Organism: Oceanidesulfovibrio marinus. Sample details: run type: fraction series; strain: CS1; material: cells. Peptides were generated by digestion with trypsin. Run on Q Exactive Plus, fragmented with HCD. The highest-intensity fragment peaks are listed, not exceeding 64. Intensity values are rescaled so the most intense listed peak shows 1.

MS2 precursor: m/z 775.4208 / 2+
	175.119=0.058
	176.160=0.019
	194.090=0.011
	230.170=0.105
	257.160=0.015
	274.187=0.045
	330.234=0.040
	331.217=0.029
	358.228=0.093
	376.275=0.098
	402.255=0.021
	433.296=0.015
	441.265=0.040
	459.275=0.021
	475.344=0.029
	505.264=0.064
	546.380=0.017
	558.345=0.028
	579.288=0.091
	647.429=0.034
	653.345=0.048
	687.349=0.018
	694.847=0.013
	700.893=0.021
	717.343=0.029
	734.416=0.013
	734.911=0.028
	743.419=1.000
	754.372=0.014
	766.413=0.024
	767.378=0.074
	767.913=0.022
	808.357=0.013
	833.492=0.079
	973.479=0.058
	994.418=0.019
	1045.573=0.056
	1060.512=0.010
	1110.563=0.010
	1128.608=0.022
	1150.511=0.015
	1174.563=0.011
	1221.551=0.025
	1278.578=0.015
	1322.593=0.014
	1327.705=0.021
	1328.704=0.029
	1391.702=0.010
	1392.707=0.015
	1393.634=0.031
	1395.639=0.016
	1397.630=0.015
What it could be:
* (+229.16)-QM(+15.99)PDGETAVK(+229.16) (confidence 0.99)
Modified residues: a TMT 6/10/11-plex tag on the N-terminus, oxidation on M2 and a TMT 6/10/11-plex tag on K10
Elemental formula: C60[13C]8H114N14[15N]2O22S
Calculated mass: 1548.8223 Da
Matched intensity: 68%
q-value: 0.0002
Protein match: NADH-quinone oxidoreductase subunit D (DQK91_08940, A0A6P1ZI24)
Taxon: Oceanidesulfovibrio marinus
Observed mass: 1548.827 Da
Annotated peaks: 376.275 y1; 475.344 y2; 546.380 y3; 647.429 y4; 833.492 y6; 1045.573 y8; 358.228 b1; 505.264 b2; 717.343 b4; 1174.563 b9; 1128.608 y9-CH4SO; 441.265 b2-CH4SO; 653.345 b4-CH4SO; 1110.563 b9-CH4SO; 330.234 a1; 743.419 precursor-CH4SO^2+; 766.413 precursor-H2O^2+; 230.170 intact tag